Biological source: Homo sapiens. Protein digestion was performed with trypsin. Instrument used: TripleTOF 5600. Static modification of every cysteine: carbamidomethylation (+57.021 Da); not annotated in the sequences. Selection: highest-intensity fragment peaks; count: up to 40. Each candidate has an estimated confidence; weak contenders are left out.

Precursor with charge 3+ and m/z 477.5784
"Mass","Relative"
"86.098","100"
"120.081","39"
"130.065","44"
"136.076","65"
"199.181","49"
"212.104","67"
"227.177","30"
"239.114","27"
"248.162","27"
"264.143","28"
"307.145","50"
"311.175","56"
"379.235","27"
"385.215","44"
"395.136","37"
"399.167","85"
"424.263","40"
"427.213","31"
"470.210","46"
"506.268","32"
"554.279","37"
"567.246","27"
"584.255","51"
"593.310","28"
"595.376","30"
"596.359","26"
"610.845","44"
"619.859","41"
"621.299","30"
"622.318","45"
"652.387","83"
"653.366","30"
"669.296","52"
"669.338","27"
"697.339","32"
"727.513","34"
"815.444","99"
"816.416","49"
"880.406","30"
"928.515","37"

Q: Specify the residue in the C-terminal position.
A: K, lysine.

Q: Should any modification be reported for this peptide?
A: No, there is none to report.

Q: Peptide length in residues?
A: It contains 11 residues.

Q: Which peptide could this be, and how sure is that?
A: LLAYCLLNYCK
P(correct): 99%

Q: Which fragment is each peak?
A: [(86.098, "L/I immonium"), (136.076, "Y immonium"), (199.181, "a2"), (227.177, "b2"), (307.145, "y2"), (470.210, "y3"), (584.255, "y4"), (697.339, "y5")]

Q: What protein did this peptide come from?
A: Transformation/transcription domain-associated protein (TRRAP, Q9Y4A5), residues 1695 to 1705.

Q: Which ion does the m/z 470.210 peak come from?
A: m/z 470.210 is assigned as y3, that is, the last 3 residues (YCK), charge 1+.

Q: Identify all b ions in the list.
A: b2.

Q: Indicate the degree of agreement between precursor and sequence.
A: The error is +2.5 ppm relative to the theoretical m/z of 477.5772.